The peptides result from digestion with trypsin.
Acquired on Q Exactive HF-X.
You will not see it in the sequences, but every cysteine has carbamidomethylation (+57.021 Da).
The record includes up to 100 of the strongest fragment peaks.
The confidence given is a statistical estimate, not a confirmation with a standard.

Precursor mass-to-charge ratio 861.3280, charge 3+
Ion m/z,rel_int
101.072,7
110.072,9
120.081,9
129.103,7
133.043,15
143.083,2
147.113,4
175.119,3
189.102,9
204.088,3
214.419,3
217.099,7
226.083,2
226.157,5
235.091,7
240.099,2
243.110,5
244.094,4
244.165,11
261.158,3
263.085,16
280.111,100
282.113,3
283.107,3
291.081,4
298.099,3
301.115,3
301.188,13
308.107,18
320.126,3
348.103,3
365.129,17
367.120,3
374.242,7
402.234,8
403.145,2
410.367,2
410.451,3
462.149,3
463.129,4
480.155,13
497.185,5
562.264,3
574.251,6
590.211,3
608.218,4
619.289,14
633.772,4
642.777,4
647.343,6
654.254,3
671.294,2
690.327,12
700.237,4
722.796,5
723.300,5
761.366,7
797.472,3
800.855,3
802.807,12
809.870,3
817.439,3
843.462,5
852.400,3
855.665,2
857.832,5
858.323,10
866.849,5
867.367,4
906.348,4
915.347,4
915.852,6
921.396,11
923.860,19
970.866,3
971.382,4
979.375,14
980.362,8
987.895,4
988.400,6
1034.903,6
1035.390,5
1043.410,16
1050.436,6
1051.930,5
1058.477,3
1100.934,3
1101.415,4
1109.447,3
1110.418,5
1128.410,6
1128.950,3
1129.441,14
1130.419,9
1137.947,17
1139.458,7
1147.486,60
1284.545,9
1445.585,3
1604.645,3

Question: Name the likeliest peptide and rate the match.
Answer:
  CFGDQQNQCCHPECAAGCTGPK	secure

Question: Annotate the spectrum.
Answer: 280.11 -> a2, 1147.49 -> y11, 923.86 -> y16(2+), 308.11 -> b2, 365.13 -> b3, 1137.95 -> y20(2+), 1043.41 -> y18-17(2+), 133.04 -> a1, 979.38 -> y17-17(2+), 619.29 -> y6, 1129.44 -> y20-17(2+), 480.16 -> b4, 301.19 -> y3, 690.33 -> y7, 802.81 -> y14(2+), 244.17 -> y2, 921.40 -> y9, 858.32 -> y15-17(2+), 120.08 -> imm(F), 110.07 -> imm(H), 1284.55 -> y12, 402.23 -> y4, 761.37 -> y8, 101.07 -> imm(Q), 129.10 -> y1-18, 988.40 -> y17(2+) 13C, 574.25 -> y11(2+), 915.85 -> y16-17(2+) 13C, 1050.44 -> y10, 723.30 -> y13(2+) 13C, 866.85 -> y15(2+), 722.80 -> y13(2+), 226.16 -> y2-18, 1051.93 -> y18(2+), 857.83 -> y15-18(2+), 243.11 -> int(QN), 915.35 -> y16-17(2+), 633.77 -> y12-18(2+), 642.78 -> y12(2+), 987.90 -> y17(2+), 147.11 -> y1, 608.22 -> b5, 244.09 -> int(DQ), 320.13 -> int(FGD), 1109.45 -> y19(2+), 562.26 -> y5, 1100.93 -> y19-17(2+), 298.10 -> int(CH), 590.21 -> b5-18, 462.15 -> b4-18, 1128.95 -> y20-18(2+), 301.12 -> int(GDQ), 855.67 -> precursor-17(3+), 143.08 -> int(AA)

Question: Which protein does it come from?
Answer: receptor protein-tyrosine kinase (DPMN_172033, A0A9D4E1J2, Dreissena polymorpha), residues 276 to 297.

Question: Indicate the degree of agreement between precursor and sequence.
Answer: Compared with the calculated m/z (861.3293), the error amounts to -1.5 ppm.

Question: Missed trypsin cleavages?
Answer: Missed cleavages: none.